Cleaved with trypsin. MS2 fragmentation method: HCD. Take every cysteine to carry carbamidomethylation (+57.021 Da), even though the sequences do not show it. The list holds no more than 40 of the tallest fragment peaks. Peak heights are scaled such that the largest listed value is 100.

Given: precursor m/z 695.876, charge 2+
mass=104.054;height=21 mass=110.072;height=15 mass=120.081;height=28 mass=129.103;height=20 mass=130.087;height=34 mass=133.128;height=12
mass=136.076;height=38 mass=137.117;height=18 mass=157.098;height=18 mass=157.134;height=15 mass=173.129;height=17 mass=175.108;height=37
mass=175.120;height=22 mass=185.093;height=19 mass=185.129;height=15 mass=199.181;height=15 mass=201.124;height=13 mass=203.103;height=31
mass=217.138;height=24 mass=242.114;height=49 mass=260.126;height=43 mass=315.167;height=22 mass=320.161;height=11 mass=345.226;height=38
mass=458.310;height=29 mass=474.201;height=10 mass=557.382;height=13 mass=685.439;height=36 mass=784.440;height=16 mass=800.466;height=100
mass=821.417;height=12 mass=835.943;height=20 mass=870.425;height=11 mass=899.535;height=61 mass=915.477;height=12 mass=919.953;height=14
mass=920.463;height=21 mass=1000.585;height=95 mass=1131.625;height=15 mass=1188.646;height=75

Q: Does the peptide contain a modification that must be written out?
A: No modification to report.

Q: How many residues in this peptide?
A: 13 amino acid residues.

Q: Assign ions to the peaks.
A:
- 175.12: y1 +R
- 345.23: y3 +GI
- 458.31: y4 +L
- 557.38: y5 +V
- 685.44: y6 +Q
- 800.47: y7 +D
- 899.54: y8 +V
- 1000.59: y9 +T
- 1131.63: y10 +M
- 1188.65: y11 +G
- 203.10: b2 +TT
- 260.13: b3 +G
- 185.09: b2-H2O
- 242.11: b3-H2O
- 474.20: b5-H2O
- 175.11: a2
- 173.13: int TV-CO
- 201.12: int TV
- 104.05: immonium M

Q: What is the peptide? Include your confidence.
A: TTGMTVDQVLGIR
Match confidence: secure

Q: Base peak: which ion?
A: What appears at m/z 800.466 is y7, namely the last 7 residues (DQVLGIR), charge 1+.

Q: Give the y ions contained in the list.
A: y1, y3, y4, y5, y6, y7, y8, y9, y10 and y11.

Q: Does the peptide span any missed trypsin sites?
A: Missed cleavages: none.